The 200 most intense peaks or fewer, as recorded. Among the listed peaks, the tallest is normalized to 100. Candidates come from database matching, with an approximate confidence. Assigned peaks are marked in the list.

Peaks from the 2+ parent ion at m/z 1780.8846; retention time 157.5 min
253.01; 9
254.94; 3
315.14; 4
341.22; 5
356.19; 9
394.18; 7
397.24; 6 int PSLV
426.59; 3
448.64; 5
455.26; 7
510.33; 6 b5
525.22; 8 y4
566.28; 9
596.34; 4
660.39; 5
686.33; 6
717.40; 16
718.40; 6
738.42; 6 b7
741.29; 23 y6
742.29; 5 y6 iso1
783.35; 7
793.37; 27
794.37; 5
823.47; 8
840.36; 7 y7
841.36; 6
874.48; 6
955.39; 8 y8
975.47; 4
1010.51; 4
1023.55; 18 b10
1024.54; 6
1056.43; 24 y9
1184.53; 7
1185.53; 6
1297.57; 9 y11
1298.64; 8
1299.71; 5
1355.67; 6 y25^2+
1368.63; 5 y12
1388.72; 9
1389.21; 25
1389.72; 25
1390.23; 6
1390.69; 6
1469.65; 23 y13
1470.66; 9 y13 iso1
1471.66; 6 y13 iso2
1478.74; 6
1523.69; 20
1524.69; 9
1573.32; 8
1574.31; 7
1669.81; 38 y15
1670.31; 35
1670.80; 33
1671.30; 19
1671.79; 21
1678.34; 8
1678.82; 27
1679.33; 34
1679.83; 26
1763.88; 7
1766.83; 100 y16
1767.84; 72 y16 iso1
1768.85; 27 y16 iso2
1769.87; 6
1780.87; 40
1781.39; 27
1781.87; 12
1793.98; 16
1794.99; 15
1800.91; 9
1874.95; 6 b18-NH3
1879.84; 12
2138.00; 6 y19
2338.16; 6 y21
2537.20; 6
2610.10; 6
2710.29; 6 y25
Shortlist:
- IPSLVNNLGDLSSLEQ[Deamidated]LPSLTAQITDVTDSC[Carbamidomethyl]MK, medium
- IPSLVNNLGDLSSLEQLPSLTAQITDVTDSC[Carbamidomethyl]MK via the M+1 peak, very low
Protein: Uncharacterized protein (NEMVEDRAFT_v1g244297, A7SCG8)
Location: 418-450

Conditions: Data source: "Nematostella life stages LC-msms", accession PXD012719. Sample organism: Nematostella vectensis. The digestion used trypsin. Fragment spectra were generated by HCD and measured on Q Exactive.